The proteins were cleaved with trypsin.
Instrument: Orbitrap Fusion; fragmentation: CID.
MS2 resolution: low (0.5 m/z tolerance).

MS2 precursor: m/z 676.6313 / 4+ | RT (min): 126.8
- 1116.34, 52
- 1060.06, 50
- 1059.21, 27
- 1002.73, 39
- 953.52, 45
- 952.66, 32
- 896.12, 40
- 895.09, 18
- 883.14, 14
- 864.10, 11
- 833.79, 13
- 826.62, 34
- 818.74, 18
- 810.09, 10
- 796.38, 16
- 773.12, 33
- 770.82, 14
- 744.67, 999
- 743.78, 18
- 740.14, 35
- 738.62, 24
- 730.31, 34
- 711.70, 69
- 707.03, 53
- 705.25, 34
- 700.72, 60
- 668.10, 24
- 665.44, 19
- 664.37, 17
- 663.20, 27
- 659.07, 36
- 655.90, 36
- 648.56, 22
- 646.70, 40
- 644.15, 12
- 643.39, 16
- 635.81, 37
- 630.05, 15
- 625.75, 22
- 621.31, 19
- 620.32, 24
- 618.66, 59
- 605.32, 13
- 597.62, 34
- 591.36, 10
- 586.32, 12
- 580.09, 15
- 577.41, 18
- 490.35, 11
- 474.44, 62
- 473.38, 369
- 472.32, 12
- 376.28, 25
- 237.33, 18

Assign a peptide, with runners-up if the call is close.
{"[TMT6plex]-ISM[Oxidation]PGFK[TMT6plex]GEGPDVDVNLPK[TMT6plex]": "99%"}

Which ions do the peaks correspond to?
376.28 y1, 473.38 y2, 474.44 y2 isotope, 711.70 b9 2+, 740.14 b10 2+, 744.67 b17 3+, 1002.73 b15 2+, 1116.34 b17 2+